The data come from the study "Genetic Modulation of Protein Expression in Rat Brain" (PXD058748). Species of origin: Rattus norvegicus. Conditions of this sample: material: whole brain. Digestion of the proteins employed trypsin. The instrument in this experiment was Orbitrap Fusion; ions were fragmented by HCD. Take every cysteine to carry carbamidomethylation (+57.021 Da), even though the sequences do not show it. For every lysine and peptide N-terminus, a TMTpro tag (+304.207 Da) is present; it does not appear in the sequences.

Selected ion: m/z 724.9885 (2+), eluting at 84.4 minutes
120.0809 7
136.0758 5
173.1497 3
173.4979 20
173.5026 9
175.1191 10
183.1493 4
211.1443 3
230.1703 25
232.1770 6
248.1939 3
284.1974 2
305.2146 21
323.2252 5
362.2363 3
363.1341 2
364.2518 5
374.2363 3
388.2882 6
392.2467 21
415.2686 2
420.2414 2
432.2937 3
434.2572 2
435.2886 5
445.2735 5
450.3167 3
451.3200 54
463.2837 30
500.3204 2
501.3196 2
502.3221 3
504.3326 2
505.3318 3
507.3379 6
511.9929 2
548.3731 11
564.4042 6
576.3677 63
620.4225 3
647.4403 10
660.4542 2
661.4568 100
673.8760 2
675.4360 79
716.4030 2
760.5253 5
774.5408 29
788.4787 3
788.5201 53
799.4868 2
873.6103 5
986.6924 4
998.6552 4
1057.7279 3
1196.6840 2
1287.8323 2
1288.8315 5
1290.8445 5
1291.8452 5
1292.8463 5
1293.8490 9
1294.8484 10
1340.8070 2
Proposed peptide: SALVLPIK (0.99)
Calculated monoisotopic mass: 1447.9623 Da | Mass error: +0.1 ppm | Intensity explained: 72%
Peak labels:
ion	m/z
y3	661.4568
b4	675.4360
b3	576.3677
y1	451.3200
b5	788.5201
b2	463.2837
y4	774.5408
b1	392.2467
whole tag	305.2146
a3	548.3731
a4	647.4403
y2	564.4042
y5	873.6103
a1	364.2518
a2	435.2886
b2-H2O	445.2735
a5	760.5253
y6	986.6924
int. LP-CO	183.1493
b7	998.6552
int. LP	211.1443
y7	1057.7279
int. ALV	284.1974